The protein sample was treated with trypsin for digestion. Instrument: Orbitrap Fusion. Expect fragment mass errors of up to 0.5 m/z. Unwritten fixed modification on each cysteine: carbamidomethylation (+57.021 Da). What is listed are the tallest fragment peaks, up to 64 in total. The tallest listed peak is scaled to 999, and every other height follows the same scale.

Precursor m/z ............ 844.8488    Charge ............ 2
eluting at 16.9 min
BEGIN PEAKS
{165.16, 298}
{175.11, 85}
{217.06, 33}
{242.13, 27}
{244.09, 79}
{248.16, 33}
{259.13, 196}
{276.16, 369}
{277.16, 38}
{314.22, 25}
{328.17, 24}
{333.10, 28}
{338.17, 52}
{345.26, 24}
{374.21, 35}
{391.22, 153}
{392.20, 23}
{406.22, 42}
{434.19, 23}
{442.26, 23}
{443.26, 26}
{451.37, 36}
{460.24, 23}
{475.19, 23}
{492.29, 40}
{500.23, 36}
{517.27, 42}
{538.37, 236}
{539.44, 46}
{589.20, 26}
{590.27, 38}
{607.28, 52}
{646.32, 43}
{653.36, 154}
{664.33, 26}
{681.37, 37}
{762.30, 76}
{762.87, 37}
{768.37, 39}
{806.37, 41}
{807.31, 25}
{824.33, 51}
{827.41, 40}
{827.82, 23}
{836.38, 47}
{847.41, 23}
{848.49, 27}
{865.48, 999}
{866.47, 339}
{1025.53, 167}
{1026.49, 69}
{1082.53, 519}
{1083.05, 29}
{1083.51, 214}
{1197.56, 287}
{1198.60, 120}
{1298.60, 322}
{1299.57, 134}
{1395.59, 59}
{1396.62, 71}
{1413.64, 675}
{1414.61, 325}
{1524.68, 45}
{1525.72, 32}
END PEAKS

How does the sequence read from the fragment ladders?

The precursor ion at m/z 844.8488 carries charge 2+, so its neutral mass is 1687.683 Da.

y fragments, read from the C-terminus, starting with one water and one proton (19.018):
y1 175.11: +156.09 = R
y2 338.17: +163.06 = Y
y3 451.37: +113.20 = L/I
y4 538.37: +87.00 = S
y5 653.36: +114.99 = D
y6 768.37: +115.01 = D
y7 865.48: +97.11 = P
y8 1025.53: +160.05 = C(+57.02)
y9 1082.53: +57.00 = G
y10 1197.56: +115.03 = D
y11 1298.60: +101.04 = T
y12 1413.64: +115.04 = D
The whole peptide (MH+) lies 275.05 above the last y ion, matching a mass that would fit C(+57.02) + D, or F + K/Q, or K/Q + M(+15.99)

Stepping through the b ions from the N-terminus, beginning from a proton (1.007):
b2 276.16: +275.15 = a mass that would fit C(+57.02) + D, or F + K/Q, or K/Q + M(+15.99)
b3 391.22: +115.06 = D
b4 492.29: +101.07 = T
b5 607.28: +114.99 = D
b6 664.33: +57.05 = G
b7 824.33: +160.00 = C(+57.02)

Putting the steps together: {275.15}DTDGCPDDSLYR. This is not a full sequence. Mass does not tell L from I, so L stands for either.

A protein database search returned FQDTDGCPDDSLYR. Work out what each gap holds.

Gap 275.15 -> FQ (275.127)
Total: 1687.678 Da calculated, 1687.683 Da from the precursor.

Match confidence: 99%
Peaks accounted for:
y7	865.48
y12	1413.64
y9	1082.53
b2	276.16
y7 isotope	866.47
y12 isotope	1414.61
y11	1298.60
y10	1197.56
y4	538.37
b2-17	259.13
y8	1025.53
y5	653.36
b3	391.22
y11 isotope	1299.57
y10 isotope	1198.60
y1	175.11
y12-17	1396.62
y8 isotope	1026.49
y12-18	1395.59
y2	338.17
b5	607.28
b7	824.33
y4 isotope	539.44
y13-17	1524.68
b6-18	646.32
b7-18	806.37
b4	492.29
y6	768.37
b5-17	590.27
y3	451.37
b3-17	374.21
a2	248.16
y13-17 isotope	1525.72
y7-17	848.49
b5-18	589.20
b6	664.33
b3 isotope	392.20
y7-18	847.41
b4-17	475.19